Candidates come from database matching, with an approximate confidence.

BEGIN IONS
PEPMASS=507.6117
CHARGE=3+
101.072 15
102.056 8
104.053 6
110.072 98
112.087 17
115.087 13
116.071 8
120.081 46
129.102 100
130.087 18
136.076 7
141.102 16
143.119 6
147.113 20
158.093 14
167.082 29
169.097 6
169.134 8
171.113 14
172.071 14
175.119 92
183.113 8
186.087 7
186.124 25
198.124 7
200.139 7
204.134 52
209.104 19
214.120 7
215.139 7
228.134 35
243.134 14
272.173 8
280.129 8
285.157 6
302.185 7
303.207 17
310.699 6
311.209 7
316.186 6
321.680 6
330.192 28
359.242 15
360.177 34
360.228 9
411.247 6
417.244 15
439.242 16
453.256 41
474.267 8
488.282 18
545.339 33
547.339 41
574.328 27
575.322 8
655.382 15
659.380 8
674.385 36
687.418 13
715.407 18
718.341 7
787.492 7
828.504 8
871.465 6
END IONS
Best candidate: IGNLS(ph)KLNIANVGK, probability 0.99
Mods: phosphorylation on S5
Molecular formula: C63H114N19O22P
Theoretical neutral mass: 1519.8123 Da
Precursor mass error: +0.6 ppm
Explained intensity: 27%
Backbone bonds with an ion: 9 of 13
Protein's organism: Neurospora crassa
Observed mass: 1519.813 Da
Residues whose order the peaks leave open: I1-G2, L4-K6, N8-I9
Peak assignments:
129.102  y1-H2O
204.134  y2
186.124  y2-H2O
147.113  y1
488.282  y5
130.087  y1-NH3
715.407  y7
303.207  y3
655.382  y13-H3PO4(2+)
417.244  y4
171.113  b2
828.504  y8
143.119  a2
285.157  b3

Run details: The sample derives from Neurospora crassa. The sample: strain: FGSC 2489; genotype: wild type; medium: Vogel's salts, pre-grown on 2% sucrose; treatment: cellobiose; dose: 0.5%; time: 2 minute; extract: IMAC phosphopeptide enrichment. Digestion enzyme: trypsin. Acquired on Q Exactive.